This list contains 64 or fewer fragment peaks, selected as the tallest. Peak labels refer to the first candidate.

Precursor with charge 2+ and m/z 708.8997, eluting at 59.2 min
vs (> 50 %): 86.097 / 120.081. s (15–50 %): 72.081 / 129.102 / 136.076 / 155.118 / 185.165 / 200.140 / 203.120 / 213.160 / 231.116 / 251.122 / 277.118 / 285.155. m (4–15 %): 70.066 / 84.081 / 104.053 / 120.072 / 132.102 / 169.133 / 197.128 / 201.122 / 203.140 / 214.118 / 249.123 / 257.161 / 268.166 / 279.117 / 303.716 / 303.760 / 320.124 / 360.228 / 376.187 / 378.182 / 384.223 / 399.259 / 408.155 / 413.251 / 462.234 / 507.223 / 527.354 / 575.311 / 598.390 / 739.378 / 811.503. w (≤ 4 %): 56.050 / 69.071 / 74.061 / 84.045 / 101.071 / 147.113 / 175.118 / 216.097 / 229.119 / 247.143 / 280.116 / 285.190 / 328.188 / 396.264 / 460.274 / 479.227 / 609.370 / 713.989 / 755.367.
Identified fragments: y1 (132.102); y2 (203.140); y4 (399.259); y5 (527.354); y6 (598.390); y9 (811.503); b2 (231.116); b3 (378.182); b4 (507.223); a2 (203.120); int PV-CO (169.133); int PV (197.128); int AK (200.140); int EV-CO (201.122); int VGG (214.118); int EV (229.119); int FE-CO (249.123); int MF-CO (251.122); int PVA (268.166); int FE (277.118); int MF (279.117); int GGVA (285.155); int FEV (376.187); int MFE (408.155); imm(P) (70.066); imm(V) (72.081); imm(E-H2O) (84.045); imm(K-NH3) (84.081); imm(L/I) (86.097); imm(M) (104.053); imm(F) (120.081)
Best candidate: VMFEVGGVAKPVAL
How sure: 0.99
Could also be: none found
Modified residues: none; Elemental formula: C66H109N15O17S; Theoretical neutral mass: 1415.7847 Da; Error: +0.1 ppm; Cleavages seen: 9 of 13; Organism: Fructobacillus tropaeoli; Observed mass: 1415.785 Da; Specificity: one end was not made by the enzyme; Stretches of unproven order: V1-M2, G6-V8, P11-V12

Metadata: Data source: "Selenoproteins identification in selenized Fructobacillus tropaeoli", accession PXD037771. Sample organism: Fructobacillus tropaeoli. Sample conditions: strain: CRL 2034; material: cell-free extract; medium: MRSf; time: 24 h growth; extract: size-exclusion chromatography selenium peak fraction, trypsin digest. The proteins had been digested by trypsin. Fragmentation by HCD; spectra measured on Q Exactive HF.